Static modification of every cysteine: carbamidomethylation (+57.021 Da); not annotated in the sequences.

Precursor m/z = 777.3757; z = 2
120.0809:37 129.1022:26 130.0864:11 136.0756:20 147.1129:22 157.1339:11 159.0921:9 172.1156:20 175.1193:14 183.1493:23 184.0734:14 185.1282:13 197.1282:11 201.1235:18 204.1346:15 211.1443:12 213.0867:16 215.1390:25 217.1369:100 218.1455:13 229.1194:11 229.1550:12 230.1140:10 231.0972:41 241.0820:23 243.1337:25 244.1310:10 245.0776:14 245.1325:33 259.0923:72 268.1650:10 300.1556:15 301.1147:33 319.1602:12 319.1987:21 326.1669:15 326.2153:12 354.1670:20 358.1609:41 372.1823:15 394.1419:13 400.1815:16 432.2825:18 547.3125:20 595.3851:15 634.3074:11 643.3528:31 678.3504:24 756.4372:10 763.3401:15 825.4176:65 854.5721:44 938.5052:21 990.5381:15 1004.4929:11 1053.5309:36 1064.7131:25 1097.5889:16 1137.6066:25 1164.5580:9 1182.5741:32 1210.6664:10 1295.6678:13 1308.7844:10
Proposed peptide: EEIEDIFMDLTAK
Match confidence: confident
PTMs: none; Elemental formula: C68H108N14O25S; Theoretical neutral mass: 1552.7331 Da; Precursor mass error: +2.4 ppm; Backbone bonds with an ion: 10 of 12; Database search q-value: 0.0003; Measured neutral mass: 1552.737 Da; Residues the ladder does not order: T11-A12
Identified fragments: 120.0809 is imm. F; 129.1022 is y1-H2O; 130.0864 is y1-NH3; 147.1129 is y1; 201.1235 is y2-NH3; 231.0972 is a2; 241.0820 is b2-H2O; 259.0923 is b2; 319.1987 is y3; 354.1670 is b3-H2O; 358.1609 is int(IED); 372.1823 is b3; 394.1419 is int(FMD); 432.2825 is y4; 547.3125 is y5; 678.3504 is y6; 825.4176 is y7; 938.5052 is y8; 1053.5309 is y9; 1164.5580 is y10-H2O; 1182.5741 is y10; 1295.6678 is y11

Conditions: Biological source: Sporothrix sp. EVs lyophilized, bead-lysed in 8 M urea, reduced (DTT), alkylated (iodoacetamide), trypsin-digested, stage-tip desalted; nanoLC C18 90-min gradient on Orbitrap Exploris 480, DDA with HCD. Digestion enzyme: trypsin. Instrument and fragmentation method: Orbitrap Exploris 480, HCD.